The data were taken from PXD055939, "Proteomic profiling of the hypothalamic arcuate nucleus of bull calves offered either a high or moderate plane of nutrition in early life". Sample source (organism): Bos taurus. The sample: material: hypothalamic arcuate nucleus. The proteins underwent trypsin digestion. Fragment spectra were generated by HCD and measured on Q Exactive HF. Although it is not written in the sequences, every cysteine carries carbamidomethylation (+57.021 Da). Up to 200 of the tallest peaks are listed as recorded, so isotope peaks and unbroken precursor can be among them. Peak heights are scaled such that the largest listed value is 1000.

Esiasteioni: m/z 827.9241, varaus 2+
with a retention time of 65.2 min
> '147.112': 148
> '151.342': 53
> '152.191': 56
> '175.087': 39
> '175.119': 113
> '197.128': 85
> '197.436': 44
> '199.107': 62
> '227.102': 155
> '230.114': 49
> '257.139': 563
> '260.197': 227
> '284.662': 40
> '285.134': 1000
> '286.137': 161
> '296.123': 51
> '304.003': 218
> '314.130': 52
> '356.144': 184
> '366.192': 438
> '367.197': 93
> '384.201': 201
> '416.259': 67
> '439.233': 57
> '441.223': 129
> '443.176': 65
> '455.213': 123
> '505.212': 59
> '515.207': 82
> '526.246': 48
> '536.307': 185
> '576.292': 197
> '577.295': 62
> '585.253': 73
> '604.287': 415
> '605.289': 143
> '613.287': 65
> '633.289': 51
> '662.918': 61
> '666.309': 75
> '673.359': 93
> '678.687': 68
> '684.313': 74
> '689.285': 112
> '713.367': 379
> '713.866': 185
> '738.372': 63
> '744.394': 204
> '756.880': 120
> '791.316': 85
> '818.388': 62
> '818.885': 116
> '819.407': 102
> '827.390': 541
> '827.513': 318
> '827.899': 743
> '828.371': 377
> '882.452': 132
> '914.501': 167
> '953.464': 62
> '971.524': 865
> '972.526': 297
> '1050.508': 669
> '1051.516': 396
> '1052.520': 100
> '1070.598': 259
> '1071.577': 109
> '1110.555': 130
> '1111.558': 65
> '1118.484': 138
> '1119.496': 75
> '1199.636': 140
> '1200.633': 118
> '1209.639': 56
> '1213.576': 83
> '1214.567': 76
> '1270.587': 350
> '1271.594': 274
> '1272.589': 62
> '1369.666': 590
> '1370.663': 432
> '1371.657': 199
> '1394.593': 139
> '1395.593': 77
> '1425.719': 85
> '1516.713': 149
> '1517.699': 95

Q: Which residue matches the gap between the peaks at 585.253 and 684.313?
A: The distance between the peaks is 99.060, which fits the residue mass of valine (V), 99.068.

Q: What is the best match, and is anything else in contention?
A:
#1 AASPEEVGGLAQELQR	0.99

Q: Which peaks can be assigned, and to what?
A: y1 = 175.12, b3 = 230.11, int(EVG) = 286.14, int(PEE) = 356.14, y3 = 416.26, int(SPEE) = 443.18, int(PEEV) = 455.21, b6 = 585.25, b7-H2O = 666.31, y5 = 673.36, b7 = 684.31, y13^2 = 713.37, y13^2 13C = 713.87, y6 = 744.39, y14^2 = 756.88, precursor-NH3^2 = 819.41, y8 = 914.50, y9 = 971.52, y9 13C = 972.53, y10 = 1070.60, b12 = 1110.56, b12 13C = 1111.56, y11 = 1199.64, y11 13C = 1200.63, y13 = 1425.72
Probable second peptide in the scan: HFVGYPTNSDFELK, charge 2, m/z 827.40; its peaks: y1 = 147.11, y2 = 260.20, b2 = 285.13, b3 = 384.20, b4 = 441.22, y4 = 536.31, b5 = 604.29, y9 = 1050.51, b10 = 1118.48, y10 = 1213.58, y11 = 1270.59, y12 = 1369.67, b12 = 1394.59